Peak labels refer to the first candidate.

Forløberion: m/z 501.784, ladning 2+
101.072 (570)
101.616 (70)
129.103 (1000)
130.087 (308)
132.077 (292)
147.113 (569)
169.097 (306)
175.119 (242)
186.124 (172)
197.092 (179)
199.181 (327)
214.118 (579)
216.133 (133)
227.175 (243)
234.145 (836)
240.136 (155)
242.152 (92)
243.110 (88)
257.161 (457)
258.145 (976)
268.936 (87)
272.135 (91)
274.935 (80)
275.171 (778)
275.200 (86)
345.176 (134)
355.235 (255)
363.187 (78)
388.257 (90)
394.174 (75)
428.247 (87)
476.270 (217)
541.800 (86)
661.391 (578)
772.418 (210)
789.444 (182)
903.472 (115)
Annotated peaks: 147.113 is y1 +K; 234.145 is y2 +S; 363.187 is y3 +E; 476.270 is y4 +L; 661.391 is y6 +GK; 789.444 is y7 +Q; 214.118 is b2 +VN; 129.103 is y1-H2O; 130.087 is y1-NH3; 216.133 is y2-H2O; 345.176 is y3-H2O; 772.418 is y7-NH3; 197.092 is b2-NH3; 186.124 is a2; 428.247 is internal-GKLE; 101.072 is imm Q
What it could be: {"VNQGKLESK": "high, 99%"}
Molecular formula: C42H75N13O15
Calculated monoisotopic mass: 1001.5506 Da
Intensity explained: 54%
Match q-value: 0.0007
Species: Bacillus subtilis
Measured neutral mass: 1001.553 Da
Order taken from the database: V1-N2, G4-K5

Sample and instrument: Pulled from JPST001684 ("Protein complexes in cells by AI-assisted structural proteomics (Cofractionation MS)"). The biological source of the sample is Bacillus subtilis subsp. subtilis str. 168. Sample conditions: strain: 168. The protease here was trypsin. MS used: Q Exactive.